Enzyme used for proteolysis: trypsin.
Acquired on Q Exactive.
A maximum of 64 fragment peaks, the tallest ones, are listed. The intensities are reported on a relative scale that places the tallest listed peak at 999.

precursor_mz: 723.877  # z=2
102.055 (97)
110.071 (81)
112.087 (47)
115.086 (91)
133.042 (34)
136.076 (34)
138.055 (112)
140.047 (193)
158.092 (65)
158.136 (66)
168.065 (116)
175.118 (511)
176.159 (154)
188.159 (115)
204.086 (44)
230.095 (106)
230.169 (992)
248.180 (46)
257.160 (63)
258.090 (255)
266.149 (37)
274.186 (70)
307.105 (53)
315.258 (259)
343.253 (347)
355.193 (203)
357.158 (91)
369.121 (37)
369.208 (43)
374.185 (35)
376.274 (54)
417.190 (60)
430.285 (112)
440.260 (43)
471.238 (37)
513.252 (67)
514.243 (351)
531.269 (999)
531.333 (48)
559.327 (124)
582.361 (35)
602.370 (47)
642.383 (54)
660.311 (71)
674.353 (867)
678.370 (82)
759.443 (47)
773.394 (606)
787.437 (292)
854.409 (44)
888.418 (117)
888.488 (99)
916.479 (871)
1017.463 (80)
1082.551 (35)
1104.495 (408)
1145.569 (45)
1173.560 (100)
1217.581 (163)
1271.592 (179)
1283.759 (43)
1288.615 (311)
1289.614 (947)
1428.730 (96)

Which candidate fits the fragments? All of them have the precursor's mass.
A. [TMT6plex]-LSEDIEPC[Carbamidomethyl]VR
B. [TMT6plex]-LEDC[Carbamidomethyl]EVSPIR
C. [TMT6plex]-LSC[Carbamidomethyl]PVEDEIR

[TMT6plex]-LSEDIEPC[Carbamidomethyl]VR, option A.

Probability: 0.99
Fragment assignments:
| m/z | ion |
|---|---|
| 175.118 | y(1) |
| 274.186 | y(2) |
| 531.269 | y(4) |
| 660.311 | y(5) |
| 773.394 | y(6) |
| 888.418 | y(7) |
| 1017.463 | y(8) |
| 1104.495 | y(9) |
| 343.253 | b(1) |
| 430.285 | b(2) |
| 559.327 | b(3) |
| 674.353 | b(4) |
| 787.437 | b(5) |
| 916.479 | b(6) |
| 1173.560 | b(8) |
| 158.092 | y(1)-NH3 |
| 257.160 | y(2)-NH3 |
| 417.190 | y(3)-NH3 |
| 514.243 | y(4)-NH3 |
| 315.258 | a(1) |
| 531.333 | a(3) |
| 759.443 | a(5) |
| 888.488 | a(6) |
| 1145.569 | a(8) |
| 230.095 | internal PC[Carbamidomethyl]-CO |
| 258.090 | internal PC[Carbamidomethyl] |
| 357.158 | internal PC[Carbamidomethyl]V |
| 102.055 | imm(E) |
| 112.087 | imm(R-NH3) |
| 133.042 | imm(C(cam)) |
| 230.169 | tag ion |